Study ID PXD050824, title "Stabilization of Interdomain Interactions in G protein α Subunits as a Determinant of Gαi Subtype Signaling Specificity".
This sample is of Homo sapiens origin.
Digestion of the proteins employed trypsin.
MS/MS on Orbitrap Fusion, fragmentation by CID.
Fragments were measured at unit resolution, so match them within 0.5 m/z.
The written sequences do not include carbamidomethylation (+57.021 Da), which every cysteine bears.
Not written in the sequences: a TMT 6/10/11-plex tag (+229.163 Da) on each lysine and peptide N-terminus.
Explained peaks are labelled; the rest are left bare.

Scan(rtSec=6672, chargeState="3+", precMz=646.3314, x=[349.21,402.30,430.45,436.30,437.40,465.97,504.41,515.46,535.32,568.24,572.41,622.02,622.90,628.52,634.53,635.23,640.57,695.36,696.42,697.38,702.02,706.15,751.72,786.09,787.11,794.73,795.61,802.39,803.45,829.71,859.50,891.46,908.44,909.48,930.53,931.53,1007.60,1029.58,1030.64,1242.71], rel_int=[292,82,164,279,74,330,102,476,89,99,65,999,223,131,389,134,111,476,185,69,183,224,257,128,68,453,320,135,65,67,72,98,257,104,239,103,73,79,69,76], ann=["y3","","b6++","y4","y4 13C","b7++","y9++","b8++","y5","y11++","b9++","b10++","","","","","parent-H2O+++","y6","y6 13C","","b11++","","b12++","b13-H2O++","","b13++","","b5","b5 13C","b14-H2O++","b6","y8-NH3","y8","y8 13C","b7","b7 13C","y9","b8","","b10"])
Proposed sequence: LCEGIGAVNVCVSSSR [99%]
Modifications: only the fixed ones; Molecular formula: C76[13C]4H138N23[15N]O27S2; Explained intensity: 78%; Bond coverage: 9 of 15; Measured neutral mass: 1935.972 Da; Order not shown by the fragments: L1-I5, S14-R16